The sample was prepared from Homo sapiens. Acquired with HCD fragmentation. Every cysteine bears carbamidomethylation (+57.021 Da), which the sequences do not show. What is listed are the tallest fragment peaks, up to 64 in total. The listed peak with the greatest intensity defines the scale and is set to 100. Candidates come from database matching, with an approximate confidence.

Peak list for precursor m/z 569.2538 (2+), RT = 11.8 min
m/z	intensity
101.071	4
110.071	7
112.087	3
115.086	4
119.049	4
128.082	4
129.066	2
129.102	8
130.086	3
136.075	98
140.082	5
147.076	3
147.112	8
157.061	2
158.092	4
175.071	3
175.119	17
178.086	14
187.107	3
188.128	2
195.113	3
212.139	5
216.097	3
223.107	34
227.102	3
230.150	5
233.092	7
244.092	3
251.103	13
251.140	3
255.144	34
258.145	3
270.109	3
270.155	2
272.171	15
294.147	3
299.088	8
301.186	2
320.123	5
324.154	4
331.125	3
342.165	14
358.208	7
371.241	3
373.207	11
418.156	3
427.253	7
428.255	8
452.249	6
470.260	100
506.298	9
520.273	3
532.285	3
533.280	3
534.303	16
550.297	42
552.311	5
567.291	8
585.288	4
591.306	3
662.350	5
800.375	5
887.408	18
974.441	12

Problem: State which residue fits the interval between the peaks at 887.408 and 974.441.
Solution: Between the peaks lies a gap of 87.033, matching serine (S), for which the residue mass is 87.032.

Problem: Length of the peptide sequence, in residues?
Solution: 10 residues.

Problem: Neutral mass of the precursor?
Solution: 1136.493 Da, i.e. (m/z − 1.00728) × 2.

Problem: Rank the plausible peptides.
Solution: YSSSQDPPEK (high, 99%)

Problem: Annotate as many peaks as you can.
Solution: 101.071 = Imm-Q, 129.102 = y1-H2O, 130.086 = y1-NH3, 136.075 = Imm-Y, 147.076 = internal-SS-CO, 147.112 = y1, 157.061 = internal-SS-H2O, 175.071 = internal-SS, 195.113 = internal-PP, 216.097 = internal-SQ, 223.107 = a2, 227.102 = internal-PE, 233.092 = b2-H2O, 244.092 = internal-QD, 251.103 = b2, 258.145 = y2-H2O, 320.123 = b3-H2O, 324.154 = internal-PPE, 331.125 = internal-SQD, 373.207 = y3, 418.156 = internal-SSQD, 452.249 = y4-H2O, 470.260 = y4, 585.288 = y5, 800.375 = y7, 887.408 = y8, 974.441 = y9

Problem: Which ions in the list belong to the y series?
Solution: y1, y3, y4, y5, y7, y8 and y9.